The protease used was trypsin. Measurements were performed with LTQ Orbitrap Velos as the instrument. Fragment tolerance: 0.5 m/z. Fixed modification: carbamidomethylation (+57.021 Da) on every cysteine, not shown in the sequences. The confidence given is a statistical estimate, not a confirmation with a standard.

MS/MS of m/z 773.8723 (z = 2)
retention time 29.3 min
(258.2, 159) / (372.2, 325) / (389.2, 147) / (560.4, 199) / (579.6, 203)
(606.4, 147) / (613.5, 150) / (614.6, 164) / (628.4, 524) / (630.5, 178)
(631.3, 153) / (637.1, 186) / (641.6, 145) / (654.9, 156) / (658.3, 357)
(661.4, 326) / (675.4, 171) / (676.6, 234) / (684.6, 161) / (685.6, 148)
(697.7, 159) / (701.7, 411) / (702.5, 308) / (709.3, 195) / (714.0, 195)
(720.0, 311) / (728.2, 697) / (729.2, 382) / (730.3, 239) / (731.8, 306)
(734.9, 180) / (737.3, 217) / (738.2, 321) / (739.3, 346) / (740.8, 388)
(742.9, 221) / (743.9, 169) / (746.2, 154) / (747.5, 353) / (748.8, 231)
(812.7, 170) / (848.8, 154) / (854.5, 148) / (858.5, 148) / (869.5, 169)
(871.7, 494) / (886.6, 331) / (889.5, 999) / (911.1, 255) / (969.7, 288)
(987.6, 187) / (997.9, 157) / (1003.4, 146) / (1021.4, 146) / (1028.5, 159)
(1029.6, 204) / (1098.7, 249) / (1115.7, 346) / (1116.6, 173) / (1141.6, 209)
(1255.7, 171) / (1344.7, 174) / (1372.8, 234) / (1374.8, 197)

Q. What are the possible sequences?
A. CNNLRDLTQQER (0.99)

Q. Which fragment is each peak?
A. b2-NH3 (258.2), b3-NH3 (372.2), b3 (389.2), y4 (560.4), a5 (630.5), y10^2 (637.1), b5 (658.3), y5 (661.4), b7-NH3 (869.5), b7 (886.6), y7 (889.5), b8-H2O (969.7), b8 (987.6), y8-NH3 (1028.5), b9-NH3 (1098.7), b9 (1115.7), b9 M+1 (1116.6), y9-NH3 (1141.6), y10-NH3 (1255.7), b11 (1372.8)

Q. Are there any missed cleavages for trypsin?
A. 1 skipped, after R5.

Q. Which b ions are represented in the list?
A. b3, b5, b7, b8, b9 and b11.

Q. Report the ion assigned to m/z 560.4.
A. For m/z 560.4, the assignment is y4: the last 4 residues (QQER), charge 1+.

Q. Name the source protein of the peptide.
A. Ovotransferrin (P02789), residues 39 to 50; number of other genes with the same peptide: 2.